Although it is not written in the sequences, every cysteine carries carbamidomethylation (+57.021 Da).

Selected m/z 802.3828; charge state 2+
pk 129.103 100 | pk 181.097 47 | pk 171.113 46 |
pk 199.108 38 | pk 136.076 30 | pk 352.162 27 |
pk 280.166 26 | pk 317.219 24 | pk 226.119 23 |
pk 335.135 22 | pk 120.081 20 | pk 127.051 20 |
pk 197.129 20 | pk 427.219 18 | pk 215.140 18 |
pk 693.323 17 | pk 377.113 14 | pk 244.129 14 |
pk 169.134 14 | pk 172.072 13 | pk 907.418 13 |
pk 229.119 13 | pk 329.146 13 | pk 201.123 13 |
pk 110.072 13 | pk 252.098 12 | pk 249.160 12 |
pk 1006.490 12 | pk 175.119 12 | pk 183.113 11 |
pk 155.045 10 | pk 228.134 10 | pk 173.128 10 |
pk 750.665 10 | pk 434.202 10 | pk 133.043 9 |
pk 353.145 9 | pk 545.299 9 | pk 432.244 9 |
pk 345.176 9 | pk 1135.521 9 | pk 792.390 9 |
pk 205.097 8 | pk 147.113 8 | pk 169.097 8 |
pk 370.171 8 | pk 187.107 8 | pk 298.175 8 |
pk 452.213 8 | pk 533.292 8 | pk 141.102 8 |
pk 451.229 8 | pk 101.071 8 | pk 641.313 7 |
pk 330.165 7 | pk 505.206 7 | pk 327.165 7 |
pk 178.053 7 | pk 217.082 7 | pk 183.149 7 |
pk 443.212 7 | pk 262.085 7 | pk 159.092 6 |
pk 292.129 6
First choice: GNPTVEVDVCTDKGL, almost certain
Molecular formula: C66H110N18O26S; Calculated monoisotopic mass: 1602.7559 Da; Bond coverage: 10 of 14; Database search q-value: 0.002
Explained peaks:
133.043,Imm-C(cam)
155.045,b2-NH3
171.113,y2-H2O
172.072,b2
252.098,b3-NH3
280.166,int. PTV-H2O
298.175,int. PTV
317.219,y3
327.165,int. TDK-H2O
330.165,int. TVE
345.176,int. TDK
352.162,b4-H2O
353.145,b4-NH3
370.171,b4
377.113,int. CTD
427.219,int. PTVE
432.244,y4
443.212,int. VEVD
451.229,b5-H2O
452.213,b5-NH3
505.206,int. CTDK
533.292,y5
641.313,int. PTVEVD
693.323,y6
792.390,y7
907.418,y8
1006.490,y9
1135.521,y10

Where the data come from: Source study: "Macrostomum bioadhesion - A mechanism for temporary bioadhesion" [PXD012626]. The sample originates from Macrostomum lignano. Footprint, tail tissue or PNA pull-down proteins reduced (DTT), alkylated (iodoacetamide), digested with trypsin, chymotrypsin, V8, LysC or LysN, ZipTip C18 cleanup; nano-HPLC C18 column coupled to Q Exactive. Recorded for this sample: strain: DV1. The protein sample was treated with trypsin for digestion. The peptide ions were fragmented by HCD; the mass spectrometer was Q Exactive.